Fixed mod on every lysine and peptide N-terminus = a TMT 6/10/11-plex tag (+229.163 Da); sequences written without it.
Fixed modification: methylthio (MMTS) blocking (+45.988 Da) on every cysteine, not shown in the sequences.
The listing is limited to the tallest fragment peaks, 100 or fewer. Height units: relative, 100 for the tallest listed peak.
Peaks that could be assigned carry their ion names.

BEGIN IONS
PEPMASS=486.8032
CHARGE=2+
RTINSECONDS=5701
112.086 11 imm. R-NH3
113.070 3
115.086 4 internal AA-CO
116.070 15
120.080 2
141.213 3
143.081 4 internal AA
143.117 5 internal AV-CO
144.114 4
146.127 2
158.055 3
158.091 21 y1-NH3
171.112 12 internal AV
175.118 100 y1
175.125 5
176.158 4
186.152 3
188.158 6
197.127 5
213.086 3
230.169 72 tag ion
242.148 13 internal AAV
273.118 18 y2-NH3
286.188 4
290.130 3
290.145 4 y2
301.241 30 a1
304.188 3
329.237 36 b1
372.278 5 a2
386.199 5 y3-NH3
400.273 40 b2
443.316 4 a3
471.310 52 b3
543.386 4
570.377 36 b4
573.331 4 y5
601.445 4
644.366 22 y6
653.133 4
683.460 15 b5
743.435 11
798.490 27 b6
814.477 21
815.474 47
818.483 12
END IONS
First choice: VAAVIDR 99%
PTMs: only the fixed ones
Matched intensity: 76%
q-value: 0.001
Protein: hyaluronoglucosaminidase (Cemip2, A0A0G2JZA7)
Protein positions: 770-776
Measured neutral mass: 971.592 Da
Order taken from the database: none

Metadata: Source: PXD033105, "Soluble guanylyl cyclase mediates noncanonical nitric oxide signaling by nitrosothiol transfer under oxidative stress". Organisms in this study: Mus musculus and Rattus norvegicus. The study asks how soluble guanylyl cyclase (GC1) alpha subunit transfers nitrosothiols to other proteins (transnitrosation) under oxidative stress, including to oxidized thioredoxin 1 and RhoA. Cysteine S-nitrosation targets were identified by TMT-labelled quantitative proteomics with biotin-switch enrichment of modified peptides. For digestion, trypsin was used. Measured on Q Exactive HF.